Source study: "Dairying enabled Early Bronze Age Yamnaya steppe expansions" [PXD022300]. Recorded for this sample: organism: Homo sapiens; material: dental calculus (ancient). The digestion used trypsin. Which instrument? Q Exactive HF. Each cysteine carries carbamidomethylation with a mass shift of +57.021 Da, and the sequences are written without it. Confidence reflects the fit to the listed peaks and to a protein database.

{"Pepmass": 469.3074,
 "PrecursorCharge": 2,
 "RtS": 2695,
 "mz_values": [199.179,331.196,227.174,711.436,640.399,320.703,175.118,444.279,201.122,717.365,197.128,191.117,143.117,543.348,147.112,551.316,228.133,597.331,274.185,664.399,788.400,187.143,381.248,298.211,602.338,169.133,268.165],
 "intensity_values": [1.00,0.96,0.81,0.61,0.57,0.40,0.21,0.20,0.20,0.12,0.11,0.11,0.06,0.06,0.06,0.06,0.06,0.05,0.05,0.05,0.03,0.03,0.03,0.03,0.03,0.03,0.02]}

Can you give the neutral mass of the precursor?
It is 936.600 Da, since (m/z − 1.00728) × 2 gives that value.

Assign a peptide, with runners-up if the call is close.
LLAPVLPSK
Est. probability: 0.99

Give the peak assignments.
| m/z | ion |
|---|---|
| 147.11 | y1 |
| 169.13 | int PV-CO |
| 197.13 | int PV |
| 199.18 | a2 |
| 227.17 | b2 |
| 268.17 | int APV |
| 298.21 | b3 |
| 320.70 | y6 2+ |
| 331.20 | y3 |
| 381.25 | int LAPV |
| 444.28 | y4 |
| 543.35 | y5 |
| 640.40 | y6 |
| 711.44 | y7 |

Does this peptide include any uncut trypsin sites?
The peptide contains none.

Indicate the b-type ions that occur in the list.
b2 and b3.

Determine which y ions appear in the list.
y1, y3, y4, y5, y6 and y7.

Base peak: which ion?
What appears at m/z 199.179 is a2, namely the first 2 residues (LL), charge 1+, minus CO.